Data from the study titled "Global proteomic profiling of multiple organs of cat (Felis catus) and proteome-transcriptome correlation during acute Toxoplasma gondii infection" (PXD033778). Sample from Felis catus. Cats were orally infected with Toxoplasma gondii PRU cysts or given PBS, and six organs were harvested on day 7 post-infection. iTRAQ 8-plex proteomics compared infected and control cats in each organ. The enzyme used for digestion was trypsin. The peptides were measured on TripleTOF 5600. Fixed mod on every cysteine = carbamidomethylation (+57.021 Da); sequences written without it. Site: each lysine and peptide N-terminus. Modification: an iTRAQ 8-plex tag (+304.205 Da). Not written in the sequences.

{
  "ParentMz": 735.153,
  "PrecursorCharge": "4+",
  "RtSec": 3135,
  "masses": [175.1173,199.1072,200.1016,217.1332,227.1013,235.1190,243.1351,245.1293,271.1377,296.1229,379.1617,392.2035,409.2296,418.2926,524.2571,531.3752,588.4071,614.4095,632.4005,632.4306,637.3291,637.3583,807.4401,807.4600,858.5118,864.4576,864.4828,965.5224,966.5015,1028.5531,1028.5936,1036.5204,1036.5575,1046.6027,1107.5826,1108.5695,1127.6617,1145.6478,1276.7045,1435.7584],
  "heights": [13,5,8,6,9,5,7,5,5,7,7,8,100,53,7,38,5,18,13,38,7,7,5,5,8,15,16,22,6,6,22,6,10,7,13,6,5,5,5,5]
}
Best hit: LITPESTVMLLEAQAATGGIIDPHR - secure
Elemental formula: C122[13C]7H217N34[15N]O40S
Theoretical neutral mass: 2936.5948 Da
Bonds covered: 16 of 24
Protein match: SH3 domain-containing protein (DSP, A0ABI7XPD1)
Protein positions: 2048-2072
Stretches of unproven order: P4-E5, S6-T7, L10-Q14, G19-I20, P23-H24
Peak identities: {"y3": 409.2296, "b1": 418.2926, "b2": 531.3752, "b3": 632.4306, "b7-18": 1028.5936, "y9": 965.5224, "b3-18": 614.4095, "y8": 864.4576, "y11": 1107.5826, "y1": 175.1173, "y10": 1036.5575, "internal PE": 227.1013, "b5": 858.5118, "y3-17": 392.2035, "internal AQ": 200.1016, "b7": 1046.6027, "y4": 524.2571, "y5": 637.3291, "internal ML-28": 217.1332, "internal ML": 245.1293, "b8-18": 1127.6617, "internal TP": 199.1072, "y7": 807.4401, "internal AQA": 271.1377, "b9": 1276.7045, "internal PH": 235.1190, "b8": 1145.6478}